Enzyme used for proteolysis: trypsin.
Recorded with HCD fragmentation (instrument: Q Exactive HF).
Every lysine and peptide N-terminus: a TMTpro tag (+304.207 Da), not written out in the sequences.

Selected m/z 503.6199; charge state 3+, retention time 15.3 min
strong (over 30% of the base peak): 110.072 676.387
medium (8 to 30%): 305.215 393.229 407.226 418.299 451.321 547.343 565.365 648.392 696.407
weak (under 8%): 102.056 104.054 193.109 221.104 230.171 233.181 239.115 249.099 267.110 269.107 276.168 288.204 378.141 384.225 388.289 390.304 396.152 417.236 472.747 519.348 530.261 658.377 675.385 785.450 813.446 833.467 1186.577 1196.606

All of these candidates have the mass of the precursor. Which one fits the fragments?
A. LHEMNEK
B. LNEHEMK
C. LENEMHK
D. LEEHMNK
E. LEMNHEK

Select D (LEEHMNK). For the b and y ions, the match counts are 2 for A, 2 for B, 3 for C, 11 for D and 3 for E.

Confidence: 0.99
Ions assigned:
451.321: y1
565.365: y2
696.407: y3
833.467: y4
417.236: y4++
418.299: b1
547.343: b2
676.387: b3
813.446: b4
407.226: b4++
472.747: b5++
658.377: b3-H2O
390.304: a1
519.348: a2
648.392: a3
785.450: a4
239.115: int. EH-CO
249.099: int. EH-H2O
267.110: int. EH
269.107: int. HM
378.141: int. EEH-H2O
396.152: int. EEH
102.056: imm(E)
104.054: imm(M)
110.072: imm(H)
305.215: tag ion